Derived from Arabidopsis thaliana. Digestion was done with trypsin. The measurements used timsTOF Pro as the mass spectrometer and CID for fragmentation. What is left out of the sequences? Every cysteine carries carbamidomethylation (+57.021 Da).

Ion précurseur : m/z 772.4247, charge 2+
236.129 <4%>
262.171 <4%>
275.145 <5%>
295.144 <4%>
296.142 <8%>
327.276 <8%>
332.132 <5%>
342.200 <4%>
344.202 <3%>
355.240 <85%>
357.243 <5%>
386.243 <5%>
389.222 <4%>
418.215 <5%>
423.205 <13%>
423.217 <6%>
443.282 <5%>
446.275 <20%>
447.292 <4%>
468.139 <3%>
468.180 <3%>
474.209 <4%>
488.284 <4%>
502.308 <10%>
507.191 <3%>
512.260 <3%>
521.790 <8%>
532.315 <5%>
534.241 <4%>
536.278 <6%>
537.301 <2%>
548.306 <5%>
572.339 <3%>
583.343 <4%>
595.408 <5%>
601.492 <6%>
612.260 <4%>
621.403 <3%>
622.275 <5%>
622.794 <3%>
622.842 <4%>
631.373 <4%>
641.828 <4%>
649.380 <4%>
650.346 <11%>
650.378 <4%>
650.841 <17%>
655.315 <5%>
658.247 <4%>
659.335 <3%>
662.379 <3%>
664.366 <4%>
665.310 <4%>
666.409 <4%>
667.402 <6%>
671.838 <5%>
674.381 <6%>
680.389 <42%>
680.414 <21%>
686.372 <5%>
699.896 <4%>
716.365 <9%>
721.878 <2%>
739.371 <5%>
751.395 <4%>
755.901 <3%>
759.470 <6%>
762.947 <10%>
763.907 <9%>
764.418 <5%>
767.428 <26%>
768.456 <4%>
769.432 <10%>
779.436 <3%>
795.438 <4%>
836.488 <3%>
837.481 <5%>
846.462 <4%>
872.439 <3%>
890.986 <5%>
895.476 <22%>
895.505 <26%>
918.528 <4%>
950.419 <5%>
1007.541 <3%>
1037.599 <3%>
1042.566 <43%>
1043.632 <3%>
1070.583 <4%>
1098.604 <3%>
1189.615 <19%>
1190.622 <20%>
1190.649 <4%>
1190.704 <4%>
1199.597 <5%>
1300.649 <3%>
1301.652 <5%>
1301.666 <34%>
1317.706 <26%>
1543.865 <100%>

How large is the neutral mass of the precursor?
1542.835 Da, i.e. (m/z − 1.00728) × 2.

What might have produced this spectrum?
LLQFFQSPHASLR (secure, 99%)

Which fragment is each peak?
355.240 b3 | 389.222 internal-LQF | 423.205 internal-QFF | 446.275 y4 | 502.308 b4 | 583.343 y5 | 631.373 b5-H2O | 649.380 b5 | 650.346 y11-H2O^2 | 650.841 y11-NH3^2 | 659.335 y11^2 | 662.379 y6-H2O | 680.389 y6 | 763.907 parent-NH3^2 | 767.428 y7 | 846.462 b7-H2O | 895.476 y8 | 1042.566 y9 | 1189.615 y10 | 1190.622 y10 M+1 | 1300.649 y11-NH3

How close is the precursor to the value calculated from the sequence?
Calc. m/z 772.4226, error +2.7 ppm.